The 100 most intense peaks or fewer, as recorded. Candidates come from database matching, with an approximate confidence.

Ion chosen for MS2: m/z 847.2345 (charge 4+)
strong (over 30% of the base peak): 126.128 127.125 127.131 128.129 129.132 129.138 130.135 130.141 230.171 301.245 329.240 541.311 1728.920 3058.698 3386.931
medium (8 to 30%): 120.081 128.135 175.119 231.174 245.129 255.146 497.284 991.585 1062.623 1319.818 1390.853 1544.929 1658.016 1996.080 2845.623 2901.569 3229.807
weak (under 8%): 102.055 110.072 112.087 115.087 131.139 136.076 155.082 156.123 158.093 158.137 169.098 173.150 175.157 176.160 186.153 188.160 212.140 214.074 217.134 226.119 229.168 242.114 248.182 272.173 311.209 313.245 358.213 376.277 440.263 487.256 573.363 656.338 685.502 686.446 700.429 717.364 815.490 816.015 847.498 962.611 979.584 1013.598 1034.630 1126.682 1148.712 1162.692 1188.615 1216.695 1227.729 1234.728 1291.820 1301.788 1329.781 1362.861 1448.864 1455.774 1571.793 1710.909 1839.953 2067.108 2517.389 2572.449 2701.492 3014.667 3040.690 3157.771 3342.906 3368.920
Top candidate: (tmt)-VPFLEFK(tmt)APGIPSGMETLK(tmt)DTPAPR, probability 99%
Calculated mass: 3384.9088 Da; Precursor mass error: +0.0 ppm; Cleavages seen: 16 of 24; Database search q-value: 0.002; Protein match: Sulfotransferase 1A1 (SULT1A1, P50225); Protein positions: 79-103; Measured neutral mass: 3384.909 Da
Peak annotations: 102.055 immonium E; 112.087 immonium R-17; 120.081 immonium F; 126.128 tag reporter; 127.125 tag reporter; 127.131 tag reporter; 128.129 tag reporter; 128.135 tag reporter; 129.132 tag reporter; 129.138 tag reporter; 130.135 tag reporter; 130.141 tag reporter; 131.139 tag reporter; 155.082 int PG; 158.093 y(1)-17; 169.098 int AP; 175.119 y(1); 217.134 int PF-28; 226.119 int APG; 230.171 intact tag; 231.174 intact tag iso1; 242.114 int PSG; 245.129 int PF; 255.146 y(2)-17; 272.173 y(2); 301.245 a(1); 329.240 b(1); 358.213 int PFL; 440.263 y(4); 487.256 int PFLE; 541.311 y(5); 573.363 b(3); 656.338 y(6); 686.446 b(4); 815.490 b(5); 991.585 int PFLEFK(tmt); 1013.598 y(7); 1126.682 y(8); 1227.729 y(9); 1291.820 a(7); 1319.818 b(7); 1362.861 a(8); 1390.853 b(8); 1544.929 b(10); 1658.016 b(11); 1710.909 y(14)-18; 1728.920 y(14); 1996.080 y(17); 2067.108 y(18); 2845.623 b(20); 3040.690 y(24)-17

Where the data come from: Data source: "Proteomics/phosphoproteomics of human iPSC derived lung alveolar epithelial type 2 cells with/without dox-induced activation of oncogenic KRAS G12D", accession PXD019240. The sample is from Homo sapiens. Conditions of this sample: strain: iPSC line with NKX2-1 GFP and SFTPC tdTomato reporters; material: iPSC-derived alveolar epithelial type 2 cells; genotype: doxycycline-inducible KRAS G12D in AAVS1; extract: whole proteome; tmt mix: doxycycline vs vehicle. The sample was digested using trypsin. The spectra were recorded on Q Exactive HF-X. Processing: isotope clusters collapsed and converted to charge 1; other peaks left as measured.